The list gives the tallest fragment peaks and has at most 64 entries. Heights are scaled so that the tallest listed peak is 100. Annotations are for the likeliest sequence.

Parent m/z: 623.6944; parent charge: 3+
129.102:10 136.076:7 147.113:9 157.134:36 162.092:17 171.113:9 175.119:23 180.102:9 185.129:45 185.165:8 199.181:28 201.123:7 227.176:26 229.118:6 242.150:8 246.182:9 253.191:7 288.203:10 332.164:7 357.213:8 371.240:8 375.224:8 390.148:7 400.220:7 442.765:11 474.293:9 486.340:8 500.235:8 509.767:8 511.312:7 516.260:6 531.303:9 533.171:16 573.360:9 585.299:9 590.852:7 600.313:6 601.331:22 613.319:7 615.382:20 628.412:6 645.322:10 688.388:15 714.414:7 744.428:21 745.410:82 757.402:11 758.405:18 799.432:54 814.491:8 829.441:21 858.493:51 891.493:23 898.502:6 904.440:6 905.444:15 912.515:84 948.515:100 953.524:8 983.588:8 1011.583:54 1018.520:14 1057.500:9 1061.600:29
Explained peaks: 147.11: y1 +K; 246.18: y2 +V; 375.22: y3 +E; 474.29: y4 +V; 573.36: y5 +V; 688.39: y6 +D; 745.41: y7 +G; 858.49: y8 +L; 799.43: b7; 400.22: b7++; 912.52: b8 +L; 1011.58: b9 +V; 129.10: y1-H2O; 357.21: y3-H2O; 983.59: a9; 371.24: int. TLR
Suggested sequence: LTLRAEDLVLGDVVEVK
Assignment confidence: 98%
Alternatives: nothing close
Mass error: -0.3 ppm; Share of listed intensity explained: 37%; Backbone bonds with an ion: 10 of 16

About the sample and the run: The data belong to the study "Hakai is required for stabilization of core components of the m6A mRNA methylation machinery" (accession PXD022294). Material from Drosophila melanogaster was analysed. Recorded for this sample: strain: S2R+; material: cells; genotype: control knockdown (lacZ dsRNA). The enzyme used for digestion was trypsin. Peptides were fragmented with HCD and the spectra were recorded on Q Exactive Plus.